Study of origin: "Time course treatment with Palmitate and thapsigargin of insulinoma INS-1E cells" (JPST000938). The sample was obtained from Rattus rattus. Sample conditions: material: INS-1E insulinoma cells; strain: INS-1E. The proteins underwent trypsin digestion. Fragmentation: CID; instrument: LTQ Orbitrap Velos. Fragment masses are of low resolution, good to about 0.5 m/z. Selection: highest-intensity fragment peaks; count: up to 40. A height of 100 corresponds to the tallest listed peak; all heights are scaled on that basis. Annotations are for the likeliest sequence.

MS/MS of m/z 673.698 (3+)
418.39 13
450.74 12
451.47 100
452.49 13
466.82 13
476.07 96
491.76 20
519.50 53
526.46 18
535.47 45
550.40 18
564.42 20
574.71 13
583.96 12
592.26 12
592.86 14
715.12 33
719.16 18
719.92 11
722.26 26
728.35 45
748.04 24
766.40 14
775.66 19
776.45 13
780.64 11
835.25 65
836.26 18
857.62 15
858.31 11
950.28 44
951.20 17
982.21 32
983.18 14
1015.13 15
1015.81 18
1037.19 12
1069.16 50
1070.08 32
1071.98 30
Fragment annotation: 564.42 y2 +LK(itraq8); 766.40 y4 +DS; 950.28 y6 +PS; 476.07 y6++; 519.50 y7++ +S; 592.86 y8++ +F; 722.26 b4; 835.25 b5 +I; 982.21 b6 +F; 491.76 b6++; 535.47 b7++ +S; 728.35 b11++; 574.71 b8-H2O++; 719.16 b11-H2O++; 583.96 b8++ or y8-H2O++; 836.26 b5 isotope; 951.20 y6 isotope; 983.18 b6 isotope
Candidate peptides:
1. (itraq8)-DSTNIFSPSDSLK(itraq8) | high, 99%
Mods: an iTRAQ 8-plex tag on the N-terminus and an iTRAQ 8-plex tag on K13 | Molecular formula: C74[13C]14H143N21[15N]2O30 | Intensity explained: 54% | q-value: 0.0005 | Protein match: Ataxin-10 (Atxn10, Q9ER24) | Residues: 346-358 | Order taken from the database: D1-N4, P8-S9, D10-S11, L12-K13